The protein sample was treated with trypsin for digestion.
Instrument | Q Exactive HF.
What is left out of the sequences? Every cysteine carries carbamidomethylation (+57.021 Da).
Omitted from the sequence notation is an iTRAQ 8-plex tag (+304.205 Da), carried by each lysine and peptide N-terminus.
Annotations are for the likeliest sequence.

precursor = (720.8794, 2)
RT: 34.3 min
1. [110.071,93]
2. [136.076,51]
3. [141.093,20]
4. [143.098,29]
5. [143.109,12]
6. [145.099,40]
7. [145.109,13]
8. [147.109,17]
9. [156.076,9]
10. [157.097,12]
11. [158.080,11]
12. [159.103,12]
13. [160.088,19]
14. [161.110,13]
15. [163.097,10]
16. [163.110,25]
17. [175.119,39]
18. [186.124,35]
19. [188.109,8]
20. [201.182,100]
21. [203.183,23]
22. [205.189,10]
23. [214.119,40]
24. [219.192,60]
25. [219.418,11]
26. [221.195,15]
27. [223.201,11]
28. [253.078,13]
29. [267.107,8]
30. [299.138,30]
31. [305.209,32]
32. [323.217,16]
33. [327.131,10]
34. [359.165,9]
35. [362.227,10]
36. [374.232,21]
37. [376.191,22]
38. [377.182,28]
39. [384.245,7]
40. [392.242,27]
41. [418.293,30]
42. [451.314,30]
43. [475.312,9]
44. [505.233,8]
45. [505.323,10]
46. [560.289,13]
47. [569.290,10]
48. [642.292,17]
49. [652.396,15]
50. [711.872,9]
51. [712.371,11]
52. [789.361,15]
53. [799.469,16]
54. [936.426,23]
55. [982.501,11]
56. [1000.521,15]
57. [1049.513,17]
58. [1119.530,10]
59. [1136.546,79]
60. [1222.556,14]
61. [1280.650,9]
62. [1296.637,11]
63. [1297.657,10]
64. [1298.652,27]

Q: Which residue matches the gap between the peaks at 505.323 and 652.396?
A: Difference 147.073, in line with phenylalanine (F) (residue mass 147.068).

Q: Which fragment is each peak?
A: 175.119 (y1+ +R); 376.191 (y3+ +NS); 505.233 (y4+ +E); 642.292 (y5+ +H); 789.361 (y6+ +F); 936.426 (y7+ +F); 1049.513 (y8+ +L); 392.242 (b1+ +S); 505.323 (b2+ +L); 652.396 (b3+ +F); 799.469 (b4+ +F); 359.165 (y3-NH3+); 711.872 (precursor-H2O++); 712.371 (precursor-NH3++); 110.071 (immonium H); 305.209 (cleaved tag)

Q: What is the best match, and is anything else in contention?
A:
#1 SLFFHENSR - 0.99

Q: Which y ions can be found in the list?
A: y1, y3, y4, y5, y6, y7 and y8.

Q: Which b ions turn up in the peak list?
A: b1, b2, b3 and b4.

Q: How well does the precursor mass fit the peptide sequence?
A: From the calculated m/z, 720.8805, an error of -1.5 ppm follows.

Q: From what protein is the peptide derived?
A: Protein mesh (C7M84_003489, A0A423TMW9), residues 815 to 823.